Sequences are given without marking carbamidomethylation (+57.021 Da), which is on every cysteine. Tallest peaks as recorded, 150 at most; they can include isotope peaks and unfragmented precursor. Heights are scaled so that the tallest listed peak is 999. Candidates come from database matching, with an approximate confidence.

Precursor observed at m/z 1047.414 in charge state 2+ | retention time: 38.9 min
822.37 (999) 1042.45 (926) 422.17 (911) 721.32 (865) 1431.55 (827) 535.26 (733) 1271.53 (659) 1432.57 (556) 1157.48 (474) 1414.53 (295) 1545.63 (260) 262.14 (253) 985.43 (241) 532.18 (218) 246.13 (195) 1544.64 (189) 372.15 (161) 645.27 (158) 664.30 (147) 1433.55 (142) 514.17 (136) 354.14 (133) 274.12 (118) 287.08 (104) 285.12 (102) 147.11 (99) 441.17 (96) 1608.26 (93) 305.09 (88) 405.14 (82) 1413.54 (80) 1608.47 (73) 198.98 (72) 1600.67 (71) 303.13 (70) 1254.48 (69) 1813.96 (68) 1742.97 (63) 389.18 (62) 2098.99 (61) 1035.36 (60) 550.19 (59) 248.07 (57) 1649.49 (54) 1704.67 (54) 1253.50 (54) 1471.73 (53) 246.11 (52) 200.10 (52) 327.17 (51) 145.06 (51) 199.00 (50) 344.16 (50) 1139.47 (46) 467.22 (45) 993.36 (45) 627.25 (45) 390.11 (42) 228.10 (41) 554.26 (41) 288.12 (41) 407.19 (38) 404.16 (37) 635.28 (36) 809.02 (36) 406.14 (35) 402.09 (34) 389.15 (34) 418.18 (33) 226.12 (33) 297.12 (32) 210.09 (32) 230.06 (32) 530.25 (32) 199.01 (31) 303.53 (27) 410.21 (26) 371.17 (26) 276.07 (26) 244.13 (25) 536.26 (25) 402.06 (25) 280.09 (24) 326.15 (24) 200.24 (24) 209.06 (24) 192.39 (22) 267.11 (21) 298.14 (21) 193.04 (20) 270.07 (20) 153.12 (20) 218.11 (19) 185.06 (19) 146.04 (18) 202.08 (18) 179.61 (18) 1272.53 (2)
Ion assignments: y1 +K at 147.11, y2 +D at 262.14, y3 +C at 422.17, y4 +L at 535.26, y5 +E at 664.30, y6 +G at 721.32, y7 +T at 822.37, y8 +Y at 985.43, y9 +G at 1042.45, y10 +D at 1157.48, y11 +N at 1271.53, y12 +C at 1431.55, y13 +I at 1544.64, y14 +C at 1704.67, b2 +SG at 145.06, b3 +T at 246.11, b4 +G at 303.13, b6 +SC at 550.19, y2-H2O at 244.13, y3-H2O at 404.16, y3-NH3 at 405.14, y10-H2O at 1139.47, y11-H2O at 1253.50, y11-H2O^2+ at 627.25, y12-H2O at 1413.54, y12-NH3 at 1414.53, b3-H2O at 228.10, b4-H2O at 285.12, b5-H2O at 372.15, b6-H2O at 532.18, b7-H2O at 645.27, b10-NH3 at 1035.36, a3 at 218.11, internal SC-H2O at 230.06, internal CI-CO at 246.13, internal SC at 248.07, internal CI at 274.12, internal CD at 276.07, internal GSC-H2O at 287.08, internal TGE at 288.12, internal GSC at 305.09, internal LCD at 389.15, internal CND at 390.11, internal TGSC at 406.14, internal GSCI at 418.18, y4 isotope at 536.26, y11 isotope at 1272.53, y13 isotope at 1545.63
Putative peptide: SGTGSCICNDGYTGELCDK
Confidence in the match: secure, 99%
Modifications: only the fixed ones | Elemental formula: C81H128N24O35S3 | Theoretical neutral mass: 2092.8136 Da | Intensity explained: 78% | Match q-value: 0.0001 | Taxon: Schistosoma mansoni | Measured neutral mass: 2092.813 Da

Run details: Material from Schistosoma mansoni was analysed. Sample details: material: esophageal fragment; time: adult, 45 days after mouse infection. Proteolysis was carried out with trypsin.